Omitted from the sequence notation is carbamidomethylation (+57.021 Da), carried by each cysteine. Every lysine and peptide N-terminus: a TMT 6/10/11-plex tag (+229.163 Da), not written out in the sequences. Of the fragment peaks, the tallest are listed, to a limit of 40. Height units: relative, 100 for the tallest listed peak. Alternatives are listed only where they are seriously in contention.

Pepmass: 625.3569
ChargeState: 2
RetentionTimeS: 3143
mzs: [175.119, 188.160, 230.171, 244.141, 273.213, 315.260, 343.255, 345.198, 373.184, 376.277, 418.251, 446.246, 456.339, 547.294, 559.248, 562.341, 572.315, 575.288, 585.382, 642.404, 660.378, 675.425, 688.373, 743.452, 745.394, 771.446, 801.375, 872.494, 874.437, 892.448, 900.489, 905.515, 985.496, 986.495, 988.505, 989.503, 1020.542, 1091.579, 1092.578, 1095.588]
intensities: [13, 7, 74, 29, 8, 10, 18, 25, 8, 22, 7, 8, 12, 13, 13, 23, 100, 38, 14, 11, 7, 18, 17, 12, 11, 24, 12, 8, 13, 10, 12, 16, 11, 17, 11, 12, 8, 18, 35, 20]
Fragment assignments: 376.277 y1 +K; 562.341 y3 +GE; 675.425 y4 +L; 905.515 y6 +TE; 345.198 b1 +D; 446.246 b2 +T; 575.288 b3 +E; 688.373 b4 +L; 745.394 b5 +G; 874.437 b6 +E; 418.251 a2; 547.294 a3; 660.378 a4; 230.171 intact tag
Interpretation: DTELGEK - 90%
Explained intensity: 39% | Backbone bonds with an ion: 6 of 6 | Observed mass: 1248.699 Da

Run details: Source species: Mus musculus. Experimental condition: material: spinal cord, Triton X-100 insoluble fraction; extract: 0.5% Triton X-100 insoluble fraction. Protease: trypsin. Mass spectrometer: Orbitrap Fusion Lumos.